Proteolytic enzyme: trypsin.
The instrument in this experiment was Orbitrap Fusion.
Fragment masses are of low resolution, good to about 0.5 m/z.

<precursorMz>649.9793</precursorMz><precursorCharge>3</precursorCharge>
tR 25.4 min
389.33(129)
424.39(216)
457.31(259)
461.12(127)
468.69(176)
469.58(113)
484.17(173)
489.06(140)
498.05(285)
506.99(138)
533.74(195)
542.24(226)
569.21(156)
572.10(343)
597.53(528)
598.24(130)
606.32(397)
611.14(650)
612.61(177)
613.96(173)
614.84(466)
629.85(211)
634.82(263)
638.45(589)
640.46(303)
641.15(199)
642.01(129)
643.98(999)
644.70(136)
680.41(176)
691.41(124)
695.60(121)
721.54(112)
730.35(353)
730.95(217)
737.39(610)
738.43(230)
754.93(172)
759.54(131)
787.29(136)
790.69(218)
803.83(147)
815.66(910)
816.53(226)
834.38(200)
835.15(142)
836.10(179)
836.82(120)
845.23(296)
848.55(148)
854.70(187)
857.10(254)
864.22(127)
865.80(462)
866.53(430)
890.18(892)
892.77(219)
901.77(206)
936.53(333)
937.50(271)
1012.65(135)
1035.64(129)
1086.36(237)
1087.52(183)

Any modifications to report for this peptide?
Reportable modification: yes; carbamidomethylation on C1.

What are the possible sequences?
C[Carbamidomethyl]GTGLASHEVAQGYQEIK (99%)

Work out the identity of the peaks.
389.33: y3; 680.41: y5; 737.39: y6; 936.53: y8; 1035.64: y9; 730.35: y13++; 787.29: y14++; 815.66: y15++; 457.31: b9++; 506.99: b10++; 606.32: b12++; 634.82: b13++; 845.23: b16++; 901.77: b17++; 597.53: b12-H2O++; 542.24: b11++ or b6-H2O; 865.80: y16++ or y7; 643.98: parent-H2O+++; 738.43: y6 isotope

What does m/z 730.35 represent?
It is y13++ at m/z 730.35: the last 13 residues (ASHEVAQGYQEIK), charge 2+.

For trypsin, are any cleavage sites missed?
No, none.